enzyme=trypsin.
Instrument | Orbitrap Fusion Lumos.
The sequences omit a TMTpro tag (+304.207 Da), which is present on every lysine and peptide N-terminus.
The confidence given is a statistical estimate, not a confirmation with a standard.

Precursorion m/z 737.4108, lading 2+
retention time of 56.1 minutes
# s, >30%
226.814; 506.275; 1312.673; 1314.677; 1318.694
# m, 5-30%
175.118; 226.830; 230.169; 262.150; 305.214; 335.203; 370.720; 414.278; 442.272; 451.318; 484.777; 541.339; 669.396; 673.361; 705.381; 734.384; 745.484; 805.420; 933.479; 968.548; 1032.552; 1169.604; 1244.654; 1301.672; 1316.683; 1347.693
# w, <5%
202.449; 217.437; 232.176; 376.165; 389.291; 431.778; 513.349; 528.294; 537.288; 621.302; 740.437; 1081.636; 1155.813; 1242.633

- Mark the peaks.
  y1 +R = 175.12 | y4 +LSM = 506.28 | y5 +D = 621.30 | y6 +L = 734.38 | y7 +A = 805.42 | y8 +Q = 933.48 | y9 +V = 1032.55 | b1 +H = 442.27 | b2 +V = 541.34 | b3 +Q = 669.40 | b4 +A = 740.44 | b6 +LD = 968.55 | b6^2 = 484.78 | b7 +L = 1081.64 | y3-NH3 = 376.17 | a1 = 414.28 | a2 = 513.35 | cleaved tag = 305.21

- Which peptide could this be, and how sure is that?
  * HVQALDLSMR (very high)

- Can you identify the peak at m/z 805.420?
  The peak at m/z 805.420 is y7: the last 7 residues (ALDLSMR), charge 1+.